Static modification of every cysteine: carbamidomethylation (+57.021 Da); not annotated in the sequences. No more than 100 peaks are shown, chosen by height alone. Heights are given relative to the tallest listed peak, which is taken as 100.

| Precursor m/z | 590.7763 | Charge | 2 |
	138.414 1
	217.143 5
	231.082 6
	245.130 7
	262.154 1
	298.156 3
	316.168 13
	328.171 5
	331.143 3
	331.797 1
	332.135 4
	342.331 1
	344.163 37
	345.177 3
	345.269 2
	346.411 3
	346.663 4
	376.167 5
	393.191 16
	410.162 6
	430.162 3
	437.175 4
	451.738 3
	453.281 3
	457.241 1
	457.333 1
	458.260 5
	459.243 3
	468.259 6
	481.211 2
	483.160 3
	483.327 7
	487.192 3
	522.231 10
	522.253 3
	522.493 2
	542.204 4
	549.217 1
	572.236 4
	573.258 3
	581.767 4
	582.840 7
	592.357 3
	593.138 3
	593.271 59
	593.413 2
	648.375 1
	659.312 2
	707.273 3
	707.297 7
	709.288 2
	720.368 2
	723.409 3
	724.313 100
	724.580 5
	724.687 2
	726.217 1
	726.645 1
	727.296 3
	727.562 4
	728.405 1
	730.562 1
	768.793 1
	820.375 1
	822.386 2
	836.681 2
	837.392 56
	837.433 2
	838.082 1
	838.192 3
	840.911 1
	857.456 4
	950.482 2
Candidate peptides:
- (+27.99)-MALLMAEMSR, probable
Mods: formylation on the N-terminus
Precursor mass error: -5.9 ppm
Cleavages seen: 7 of 9
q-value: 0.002
Order taken from the database: M1-A2, S9-R10
Identified fragments: y6 = 724.31 | y5 = 593.27 | y7 = 837.39 | b3 = 344.16 | y3 = 393.19 | a3 = 316.17 | y4 = 522.23 | internal LM = 245.13 | y6-17 = 707.30 | b2 = 231.08 | y3-17 = 376.17 | precursor-18(2+) = 581.77 | y8 = 950.48 | y2 = 262.15 | y7-17 = 820.38 | b4 = 457.24

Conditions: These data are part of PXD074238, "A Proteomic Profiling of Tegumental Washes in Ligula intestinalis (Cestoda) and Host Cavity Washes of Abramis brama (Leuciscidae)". The sample: extract: PBS wash with protease inhibitors. Protein cleavage by trypsin. Spectra from timsTOF Pro.